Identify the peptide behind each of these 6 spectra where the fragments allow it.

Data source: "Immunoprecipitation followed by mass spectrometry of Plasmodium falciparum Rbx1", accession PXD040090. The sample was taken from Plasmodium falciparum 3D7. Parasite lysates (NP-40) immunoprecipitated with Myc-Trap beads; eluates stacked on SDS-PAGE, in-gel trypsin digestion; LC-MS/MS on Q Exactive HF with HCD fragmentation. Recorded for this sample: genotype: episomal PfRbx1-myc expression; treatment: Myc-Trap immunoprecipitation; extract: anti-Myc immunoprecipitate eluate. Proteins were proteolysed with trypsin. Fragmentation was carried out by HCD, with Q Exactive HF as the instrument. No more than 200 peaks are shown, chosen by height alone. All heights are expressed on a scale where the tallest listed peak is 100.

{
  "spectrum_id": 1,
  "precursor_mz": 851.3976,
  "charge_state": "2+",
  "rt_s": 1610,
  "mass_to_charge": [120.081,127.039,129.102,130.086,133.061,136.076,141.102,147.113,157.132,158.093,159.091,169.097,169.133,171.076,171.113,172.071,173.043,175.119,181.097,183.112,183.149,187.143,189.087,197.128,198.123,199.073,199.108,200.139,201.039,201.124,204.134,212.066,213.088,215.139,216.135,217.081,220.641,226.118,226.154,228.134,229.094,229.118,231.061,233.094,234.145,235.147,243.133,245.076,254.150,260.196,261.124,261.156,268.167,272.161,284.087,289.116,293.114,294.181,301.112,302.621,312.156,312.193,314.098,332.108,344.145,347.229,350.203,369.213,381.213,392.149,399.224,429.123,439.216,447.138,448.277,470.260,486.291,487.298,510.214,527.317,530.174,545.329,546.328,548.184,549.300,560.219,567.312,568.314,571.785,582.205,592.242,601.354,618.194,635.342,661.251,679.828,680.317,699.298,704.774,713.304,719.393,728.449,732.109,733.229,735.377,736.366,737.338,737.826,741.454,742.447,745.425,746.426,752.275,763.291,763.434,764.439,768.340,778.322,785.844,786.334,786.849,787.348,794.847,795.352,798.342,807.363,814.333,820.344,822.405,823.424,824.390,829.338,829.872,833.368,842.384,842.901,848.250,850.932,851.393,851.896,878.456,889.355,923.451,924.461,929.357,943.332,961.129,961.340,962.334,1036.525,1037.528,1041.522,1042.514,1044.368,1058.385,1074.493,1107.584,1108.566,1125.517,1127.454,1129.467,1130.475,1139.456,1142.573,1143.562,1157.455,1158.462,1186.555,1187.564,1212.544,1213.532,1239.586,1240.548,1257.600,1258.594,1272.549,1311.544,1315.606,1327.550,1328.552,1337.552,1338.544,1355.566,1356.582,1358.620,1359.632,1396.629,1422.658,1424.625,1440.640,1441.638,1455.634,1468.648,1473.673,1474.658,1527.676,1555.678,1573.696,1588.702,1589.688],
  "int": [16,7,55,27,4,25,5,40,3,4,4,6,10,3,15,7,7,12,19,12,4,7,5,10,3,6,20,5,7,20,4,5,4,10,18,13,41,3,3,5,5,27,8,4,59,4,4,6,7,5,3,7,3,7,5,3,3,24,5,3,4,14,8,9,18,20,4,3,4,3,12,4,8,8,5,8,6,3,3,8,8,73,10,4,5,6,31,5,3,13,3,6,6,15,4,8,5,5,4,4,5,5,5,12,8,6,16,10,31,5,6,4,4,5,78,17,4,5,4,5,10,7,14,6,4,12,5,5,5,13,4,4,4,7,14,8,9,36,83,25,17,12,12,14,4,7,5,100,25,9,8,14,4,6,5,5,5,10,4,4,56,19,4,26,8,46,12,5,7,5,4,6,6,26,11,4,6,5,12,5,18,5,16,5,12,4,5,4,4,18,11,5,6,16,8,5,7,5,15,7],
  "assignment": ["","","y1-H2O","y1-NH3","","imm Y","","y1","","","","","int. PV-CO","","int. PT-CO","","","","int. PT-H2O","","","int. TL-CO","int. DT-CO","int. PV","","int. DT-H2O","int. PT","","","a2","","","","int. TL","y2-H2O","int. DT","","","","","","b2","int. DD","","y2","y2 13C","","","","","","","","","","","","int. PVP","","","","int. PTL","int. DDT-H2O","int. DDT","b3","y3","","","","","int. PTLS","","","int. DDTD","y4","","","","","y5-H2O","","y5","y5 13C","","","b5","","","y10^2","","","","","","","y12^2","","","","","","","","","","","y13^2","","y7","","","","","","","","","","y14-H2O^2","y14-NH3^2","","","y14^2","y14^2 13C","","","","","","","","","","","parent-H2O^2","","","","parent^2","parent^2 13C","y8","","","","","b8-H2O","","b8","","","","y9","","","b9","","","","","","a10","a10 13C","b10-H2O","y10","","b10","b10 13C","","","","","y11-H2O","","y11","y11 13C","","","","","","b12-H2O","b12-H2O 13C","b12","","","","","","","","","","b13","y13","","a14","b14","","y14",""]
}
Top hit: IDDTDTYDPVPTLSK plus a sodium ion in place of a proton (+21.982 Da), site not determined
Chance of being right: 90%
Other possibilities: none in contention
Species: Plasmodium falciparum

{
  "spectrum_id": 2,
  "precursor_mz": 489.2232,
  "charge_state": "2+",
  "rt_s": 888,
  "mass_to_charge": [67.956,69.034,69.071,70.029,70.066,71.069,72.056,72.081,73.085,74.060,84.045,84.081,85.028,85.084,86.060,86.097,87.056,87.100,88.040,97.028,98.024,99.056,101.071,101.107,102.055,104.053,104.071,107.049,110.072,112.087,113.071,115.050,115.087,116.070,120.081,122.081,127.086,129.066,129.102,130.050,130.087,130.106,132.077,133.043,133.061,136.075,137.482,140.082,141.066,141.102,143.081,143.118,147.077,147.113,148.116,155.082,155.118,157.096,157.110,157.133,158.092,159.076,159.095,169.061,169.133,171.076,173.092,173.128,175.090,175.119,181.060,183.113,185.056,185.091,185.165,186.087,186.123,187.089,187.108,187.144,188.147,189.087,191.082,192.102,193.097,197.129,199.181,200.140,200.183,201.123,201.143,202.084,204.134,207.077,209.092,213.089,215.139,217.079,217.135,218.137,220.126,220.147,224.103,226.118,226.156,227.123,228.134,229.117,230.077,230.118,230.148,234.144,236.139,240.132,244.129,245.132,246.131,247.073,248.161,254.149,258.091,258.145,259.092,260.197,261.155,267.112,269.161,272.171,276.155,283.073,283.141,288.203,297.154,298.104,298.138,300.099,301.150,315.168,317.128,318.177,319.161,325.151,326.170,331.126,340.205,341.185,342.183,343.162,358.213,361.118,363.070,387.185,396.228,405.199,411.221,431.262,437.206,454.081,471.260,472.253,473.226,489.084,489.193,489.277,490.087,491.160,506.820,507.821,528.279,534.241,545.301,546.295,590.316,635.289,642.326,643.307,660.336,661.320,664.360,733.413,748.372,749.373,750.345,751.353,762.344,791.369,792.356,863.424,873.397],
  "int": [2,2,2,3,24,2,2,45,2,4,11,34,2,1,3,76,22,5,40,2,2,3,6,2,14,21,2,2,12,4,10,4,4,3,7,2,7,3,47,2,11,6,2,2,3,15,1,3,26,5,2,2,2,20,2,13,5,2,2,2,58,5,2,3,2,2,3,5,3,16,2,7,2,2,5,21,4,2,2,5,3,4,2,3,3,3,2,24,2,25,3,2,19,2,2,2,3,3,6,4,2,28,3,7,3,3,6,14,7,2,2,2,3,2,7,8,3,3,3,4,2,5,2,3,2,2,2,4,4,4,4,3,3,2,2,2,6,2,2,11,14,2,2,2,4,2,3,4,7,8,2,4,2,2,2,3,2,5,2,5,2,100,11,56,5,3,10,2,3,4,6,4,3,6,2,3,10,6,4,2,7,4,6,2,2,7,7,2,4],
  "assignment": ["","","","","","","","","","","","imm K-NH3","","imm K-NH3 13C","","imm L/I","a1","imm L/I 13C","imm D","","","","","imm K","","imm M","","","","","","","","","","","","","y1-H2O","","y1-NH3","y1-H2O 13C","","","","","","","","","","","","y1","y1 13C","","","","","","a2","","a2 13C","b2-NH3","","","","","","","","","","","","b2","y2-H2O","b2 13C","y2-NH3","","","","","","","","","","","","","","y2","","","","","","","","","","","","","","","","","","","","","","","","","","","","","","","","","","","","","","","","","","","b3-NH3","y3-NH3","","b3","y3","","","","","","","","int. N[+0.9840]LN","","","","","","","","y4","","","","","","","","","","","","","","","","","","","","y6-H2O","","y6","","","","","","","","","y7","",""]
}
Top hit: NAMDN[+0.9840]LNGK
Chance of being right: 60%
Other possibilities: NAMDNLNGK with an M+1 precursor (confidence 5%); N[+0.9840]AMDNLNGK (confidence 5%)

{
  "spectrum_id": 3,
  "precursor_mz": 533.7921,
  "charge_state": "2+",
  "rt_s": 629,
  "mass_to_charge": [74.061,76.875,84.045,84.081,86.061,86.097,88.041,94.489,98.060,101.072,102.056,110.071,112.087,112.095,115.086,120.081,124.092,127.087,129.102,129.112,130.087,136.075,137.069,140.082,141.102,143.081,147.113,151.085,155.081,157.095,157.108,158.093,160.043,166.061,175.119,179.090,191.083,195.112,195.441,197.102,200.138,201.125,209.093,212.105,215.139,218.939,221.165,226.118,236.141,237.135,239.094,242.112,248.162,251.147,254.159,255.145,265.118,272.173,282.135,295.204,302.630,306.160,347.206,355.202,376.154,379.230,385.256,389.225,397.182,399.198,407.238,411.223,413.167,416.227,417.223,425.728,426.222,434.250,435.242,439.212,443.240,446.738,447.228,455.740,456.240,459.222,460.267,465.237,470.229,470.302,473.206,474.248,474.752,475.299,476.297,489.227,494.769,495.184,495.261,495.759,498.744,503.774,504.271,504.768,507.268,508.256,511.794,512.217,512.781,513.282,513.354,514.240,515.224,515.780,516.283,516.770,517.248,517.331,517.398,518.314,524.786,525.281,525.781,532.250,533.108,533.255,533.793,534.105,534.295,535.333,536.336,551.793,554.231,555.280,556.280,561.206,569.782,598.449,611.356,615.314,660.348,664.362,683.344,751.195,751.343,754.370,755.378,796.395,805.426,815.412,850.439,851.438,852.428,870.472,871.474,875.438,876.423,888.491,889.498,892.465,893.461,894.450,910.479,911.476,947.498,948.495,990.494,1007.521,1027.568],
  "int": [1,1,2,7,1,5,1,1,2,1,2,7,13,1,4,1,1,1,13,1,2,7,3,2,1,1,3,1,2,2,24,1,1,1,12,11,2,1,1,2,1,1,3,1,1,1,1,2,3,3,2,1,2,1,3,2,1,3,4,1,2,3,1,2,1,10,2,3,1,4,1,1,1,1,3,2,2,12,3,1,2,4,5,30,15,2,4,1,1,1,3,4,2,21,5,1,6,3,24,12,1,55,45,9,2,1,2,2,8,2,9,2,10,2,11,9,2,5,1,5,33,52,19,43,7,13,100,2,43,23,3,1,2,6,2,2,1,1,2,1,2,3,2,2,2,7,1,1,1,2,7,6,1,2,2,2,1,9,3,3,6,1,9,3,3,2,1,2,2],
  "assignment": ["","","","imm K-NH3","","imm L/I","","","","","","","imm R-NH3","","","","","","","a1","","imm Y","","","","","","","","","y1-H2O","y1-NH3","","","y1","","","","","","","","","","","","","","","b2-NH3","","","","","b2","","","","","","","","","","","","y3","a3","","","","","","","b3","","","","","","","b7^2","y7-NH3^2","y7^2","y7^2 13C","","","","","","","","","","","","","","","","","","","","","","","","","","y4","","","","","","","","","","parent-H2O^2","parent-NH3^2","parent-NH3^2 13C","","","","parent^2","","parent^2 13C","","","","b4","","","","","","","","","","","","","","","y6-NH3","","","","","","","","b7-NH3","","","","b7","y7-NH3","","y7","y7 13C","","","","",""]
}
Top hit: RPYDKPLR + a sodium ion in place of a proton (+21.982 Da) (site open)
Chance of being right: 90%
Other possibilities: none in contention
Species: Plasmodium falciparum

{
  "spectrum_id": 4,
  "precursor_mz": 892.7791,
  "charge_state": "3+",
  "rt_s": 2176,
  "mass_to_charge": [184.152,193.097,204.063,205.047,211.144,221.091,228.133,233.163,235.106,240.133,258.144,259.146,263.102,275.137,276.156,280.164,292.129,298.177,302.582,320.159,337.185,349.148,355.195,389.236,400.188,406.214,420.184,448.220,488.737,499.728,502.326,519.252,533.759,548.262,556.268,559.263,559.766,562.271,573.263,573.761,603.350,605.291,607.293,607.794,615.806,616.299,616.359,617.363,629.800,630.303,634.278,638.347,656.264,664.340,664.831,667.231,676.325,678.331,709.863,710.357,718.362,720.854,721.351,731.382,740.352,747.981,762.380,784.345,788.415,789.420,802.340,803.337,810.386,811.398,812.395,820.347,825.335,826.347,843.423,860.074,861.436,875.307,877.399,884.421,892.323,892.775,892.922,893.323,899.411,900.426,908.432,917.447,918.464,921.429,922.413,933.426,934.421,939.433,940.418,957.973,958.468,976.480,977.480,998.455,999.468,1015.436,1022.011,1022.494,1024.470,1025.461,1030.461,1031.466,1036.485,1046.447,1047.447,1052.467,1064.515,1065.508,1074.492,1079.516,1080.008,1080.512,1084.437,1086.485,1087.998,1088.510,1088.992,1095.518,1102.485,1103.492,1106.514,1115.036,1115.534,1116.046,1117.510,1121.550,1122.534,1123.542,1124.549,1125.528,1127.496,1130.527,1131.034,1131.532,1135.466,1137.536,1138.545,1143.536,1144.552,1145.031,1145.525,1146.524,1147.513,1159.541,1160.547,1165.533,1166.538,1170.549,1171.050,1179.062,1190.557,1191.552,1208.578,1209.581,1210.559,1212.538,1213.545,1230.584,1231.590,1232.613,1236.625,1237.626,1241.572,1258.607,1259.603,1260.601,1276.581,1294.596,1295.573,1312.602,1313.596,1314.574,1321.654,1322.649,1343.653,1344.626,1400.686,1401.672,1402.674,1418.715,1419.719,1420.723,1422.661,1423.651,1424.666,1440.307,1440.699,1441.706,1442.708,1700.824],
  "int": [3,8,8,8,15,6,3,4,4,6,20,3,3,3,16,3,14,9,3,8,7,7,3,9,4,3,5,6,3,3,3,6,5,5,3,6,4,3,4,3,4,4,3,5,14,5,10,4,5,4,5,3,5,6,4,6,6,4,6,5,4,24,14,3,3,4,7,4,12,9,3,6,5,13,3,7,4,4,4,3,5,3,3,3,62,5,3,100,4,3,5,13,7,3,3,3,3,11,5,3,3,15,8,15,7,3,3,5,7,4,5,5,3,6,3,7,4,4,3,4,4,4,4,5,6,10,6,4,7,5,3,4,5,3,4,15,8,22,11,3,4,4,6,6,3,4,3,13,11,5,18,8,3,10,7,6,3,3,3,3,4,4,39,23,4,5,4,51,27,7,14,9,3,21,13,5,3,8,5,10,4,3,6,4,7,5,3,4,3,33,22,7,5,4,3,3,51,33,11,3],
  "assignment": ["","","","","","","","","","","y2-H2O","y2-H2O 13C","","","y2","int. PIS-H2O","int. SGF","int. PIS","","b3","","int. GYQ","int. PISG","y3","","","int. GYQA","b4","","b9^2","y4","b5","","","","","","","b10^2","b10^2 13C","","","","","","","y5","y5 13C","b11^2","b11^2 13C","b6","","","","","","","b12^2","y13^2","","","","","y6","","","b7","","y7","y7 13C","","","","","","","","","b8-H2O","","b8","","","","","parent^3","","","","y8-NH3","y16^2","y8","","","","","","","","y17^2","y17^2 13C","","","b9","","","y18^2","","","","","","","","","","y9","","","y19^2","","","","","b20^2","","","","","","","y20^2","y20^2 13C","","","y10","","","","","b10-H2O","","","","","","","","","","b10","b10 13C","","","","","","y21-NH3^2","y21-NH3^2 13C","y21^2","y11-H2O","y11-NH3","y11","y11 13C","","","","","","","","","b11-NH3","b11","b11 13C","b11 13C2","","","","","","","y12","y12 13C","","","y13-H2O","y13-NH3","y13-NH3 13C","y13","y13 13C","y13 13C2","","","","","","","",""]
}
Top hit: VGYQADKVDFIPISGFEGDNLIEK, carrying a sodium ion in place of a proton (+21.982 Da) at an undetermined site
Chance of being right: 90%
Other possibilities: none in contention
Species: Plasmodium falciparum

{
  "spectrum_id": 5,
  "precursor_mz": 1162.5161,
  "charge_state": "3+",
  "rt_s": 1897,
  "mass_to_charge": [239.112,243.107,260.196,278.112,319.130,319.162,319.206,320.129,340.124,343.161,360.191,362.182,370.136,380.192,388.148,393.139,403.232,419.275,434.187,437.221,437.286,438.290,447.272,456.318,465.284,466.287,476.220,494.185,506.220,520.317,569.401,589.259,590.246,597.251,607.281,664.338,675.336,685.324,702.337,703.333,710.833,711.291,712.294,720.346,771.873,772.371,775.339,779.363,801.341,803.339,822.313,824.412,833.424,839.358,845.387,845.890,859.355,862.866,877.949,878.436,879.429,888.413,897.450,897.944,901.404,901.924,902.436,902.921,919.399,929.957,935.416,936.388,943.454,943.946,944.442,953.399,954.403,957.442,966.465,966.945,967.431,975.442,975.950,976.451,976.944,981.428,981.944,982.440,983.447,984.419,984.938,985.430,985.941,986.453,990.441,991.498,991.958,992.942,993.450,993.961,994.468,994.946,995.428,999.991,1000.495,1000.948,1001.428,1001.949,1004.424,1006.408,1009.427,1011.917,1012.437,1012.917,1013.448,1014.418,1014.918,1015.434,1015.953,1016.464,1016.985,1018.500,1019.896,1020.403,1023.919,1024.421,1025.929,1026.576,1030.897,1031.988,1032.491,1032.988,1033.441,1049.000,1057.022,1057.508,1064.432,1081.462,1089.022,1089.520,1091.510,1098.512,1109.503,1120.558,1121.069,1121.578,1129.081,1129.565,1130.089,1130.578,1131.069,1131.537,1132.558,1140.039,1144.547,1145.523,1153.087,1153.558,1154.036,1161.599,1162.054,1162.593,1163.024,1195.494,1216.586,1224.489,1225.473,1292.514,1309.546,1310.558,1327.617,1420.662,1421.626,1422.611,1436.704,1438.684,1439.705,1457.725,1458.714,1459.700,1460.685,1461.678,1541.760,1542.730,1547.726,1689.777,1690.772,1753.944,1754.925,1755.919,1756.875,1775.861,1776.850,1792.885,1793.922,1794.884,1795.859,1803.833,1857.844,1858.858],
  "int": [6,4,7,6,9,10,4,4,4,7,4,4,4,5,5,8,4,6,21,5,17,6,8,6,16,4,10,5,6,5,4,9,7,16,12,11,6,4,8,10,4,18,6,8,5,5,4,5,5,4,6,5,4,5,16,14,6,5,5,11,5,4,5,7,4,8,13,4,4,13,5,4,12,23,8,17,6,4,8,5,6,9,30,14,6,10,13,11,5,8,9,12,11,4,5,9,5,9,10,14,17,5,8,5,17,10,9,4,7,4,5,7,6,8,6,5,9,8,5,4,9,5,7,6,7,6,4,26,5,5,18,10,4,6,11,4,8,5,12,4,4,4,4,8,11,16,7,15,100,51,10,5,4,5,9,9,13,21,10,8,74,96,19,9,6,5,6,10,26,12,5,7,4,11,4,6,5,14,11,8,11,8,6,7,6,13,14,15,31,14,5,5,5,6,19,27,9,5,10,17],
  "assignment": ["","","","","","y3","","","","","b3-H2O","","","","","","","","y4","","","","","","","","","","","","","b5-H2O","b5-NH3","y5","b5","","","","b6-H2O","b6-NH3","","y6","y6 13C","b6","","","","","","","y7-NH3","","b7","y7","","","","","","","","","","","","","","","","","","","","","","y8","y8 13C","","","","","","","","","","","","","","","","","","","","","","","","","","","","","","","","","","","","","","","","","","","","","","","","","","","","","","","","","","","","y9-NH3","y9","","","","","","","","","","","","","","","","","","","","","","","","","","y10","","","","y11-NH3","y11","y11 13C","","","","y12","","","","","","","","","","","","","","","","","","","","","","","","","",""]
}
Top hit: ITYNDLIDN[+0.9840]TITNNNDNNINNQNQNYDDGK
Chance of being right: 20%
Other possibilities: ITYNDLIDNTITN[+0.9840]NNDNNINNQNQNYDDGK (confidence 15%); ITYNDLIDNTITNNN[+0.9840]DNNINNQNQNYDDGK (confidence 15%); ITYNDLIDNTITNN[+0.9840]NDNNINNQNQNYDDGK (confidence 15%)

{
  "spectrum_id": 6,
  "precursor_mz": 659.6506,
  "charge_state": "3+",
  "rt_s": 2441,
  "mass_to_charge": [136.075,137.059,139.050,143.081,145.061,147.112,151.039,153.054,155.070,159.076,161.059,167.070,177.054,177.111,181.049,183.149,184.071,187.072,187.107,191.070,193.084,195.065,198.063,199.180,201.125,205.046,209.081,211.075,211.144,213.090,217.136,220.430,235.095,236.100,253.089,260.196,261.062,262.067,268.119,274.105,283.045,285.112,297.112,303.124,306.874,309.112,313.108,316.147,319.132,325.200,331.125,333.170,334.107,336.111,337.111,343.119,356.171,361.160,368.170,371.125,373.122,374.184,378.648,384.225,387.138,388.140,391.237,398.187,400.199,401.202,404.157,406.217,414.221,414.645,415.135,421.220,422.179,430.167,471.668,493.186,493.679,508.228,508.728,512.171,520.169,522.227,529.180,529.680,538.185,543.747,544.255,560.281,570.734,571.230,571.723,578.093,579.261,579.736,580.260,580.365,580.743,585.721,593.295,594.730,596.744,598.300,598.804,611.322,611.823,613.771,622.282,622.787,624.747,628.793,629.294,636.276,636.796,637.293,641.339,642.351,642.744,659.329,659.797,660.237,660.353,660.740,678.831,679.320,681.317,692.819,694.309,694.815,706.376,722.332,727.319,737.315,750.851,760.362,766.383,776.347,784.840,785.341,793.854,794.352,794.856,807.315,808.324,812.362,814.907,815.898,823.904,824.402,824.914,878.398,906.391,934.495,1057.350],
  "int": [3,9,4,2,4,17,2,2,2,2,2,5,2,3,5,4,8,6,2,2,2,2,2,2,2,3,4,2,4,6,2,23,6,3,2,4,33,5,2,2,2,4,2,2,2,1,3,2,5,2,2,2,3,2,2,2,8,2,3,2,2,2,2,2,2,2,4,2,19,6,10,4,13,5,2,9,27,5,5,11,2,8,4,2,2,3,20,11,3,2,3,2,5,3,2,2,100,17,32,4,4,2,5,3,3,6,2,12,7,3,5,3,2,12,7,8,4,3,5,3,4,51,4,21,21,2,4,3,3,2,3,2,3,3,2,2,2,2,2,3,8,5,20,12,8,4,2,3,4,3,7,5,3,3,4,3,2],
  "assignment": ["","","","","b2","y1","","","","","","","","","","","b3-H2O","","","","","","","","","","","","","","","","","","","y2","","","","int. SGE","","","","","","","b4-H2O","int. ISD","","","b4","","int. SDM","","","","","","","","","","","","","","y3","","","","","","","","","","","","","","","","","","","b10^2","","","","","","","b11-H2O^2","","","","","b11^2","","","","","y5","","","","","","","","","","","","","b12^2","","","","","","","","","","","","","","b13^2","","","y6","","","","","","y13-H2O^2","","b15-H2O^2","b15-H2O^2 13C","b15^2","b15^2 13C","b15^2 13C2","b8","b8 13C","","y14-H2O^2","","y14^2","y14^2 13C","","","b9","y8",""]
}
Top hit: GSGEPLIDVHDLISDMIK with a calcium ion in place of two protons (+37.947 Da); the site is not settled
Chance of being right: 90%
Other possibilities: none in contention